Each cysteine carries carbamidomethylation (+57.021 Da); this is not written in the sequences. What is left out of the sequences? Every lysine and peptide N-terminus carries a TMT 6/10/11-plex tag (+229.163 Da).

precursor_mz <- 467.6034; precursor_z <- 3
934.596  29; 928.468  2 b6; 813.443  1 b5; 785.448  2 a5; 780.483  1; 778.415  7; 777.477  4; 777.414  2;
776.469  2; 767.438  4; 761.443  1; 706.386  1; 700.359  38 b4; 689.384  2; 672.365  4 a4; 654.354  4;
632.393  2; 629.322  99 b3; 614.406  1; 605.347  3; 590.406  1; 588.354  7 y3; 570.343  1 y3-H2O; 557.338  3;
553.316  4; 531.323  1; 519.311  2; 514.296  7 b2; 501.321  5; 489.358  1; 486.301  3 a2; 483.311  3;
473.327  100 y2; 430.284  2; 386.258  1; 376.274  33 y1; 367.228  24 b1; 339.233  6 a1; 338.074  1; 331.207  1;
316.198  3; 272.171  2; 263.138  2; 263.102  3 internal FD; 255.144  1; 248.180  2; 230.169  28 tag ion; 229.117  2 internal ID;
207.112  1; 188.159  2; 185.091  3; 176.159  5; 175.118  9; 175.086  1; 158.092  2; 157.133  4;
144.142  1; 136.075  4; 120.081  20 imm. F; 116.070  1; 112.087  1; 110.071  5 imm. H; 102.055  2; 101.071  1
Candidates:
  HFDAIDPK - very strong, 99%
PTMs: only the fixed ones; Formula: C59[13C]8H103N13[15N]2O17; Monoisotopic mass: 1399.7865 Da; Precursor error: +1.3 ppm; Share of listed intensity explained: 74%; Protein: RUN and TBC1 domain-containing protein 3 (NEMVEDRAFT_v1g191391, A7SMP1); Location: 429-436; Protein's organism: Nematostella vectensis; Order taken from the database: none

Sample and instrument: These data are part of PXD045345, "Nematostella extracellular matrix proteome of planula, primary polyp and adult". This one is from Nematostella vectensis. Experimental condition: material: decellularized mesoglea (extracellular matrix). Digestion protease: trypsin. Source instrument: Q Exactive.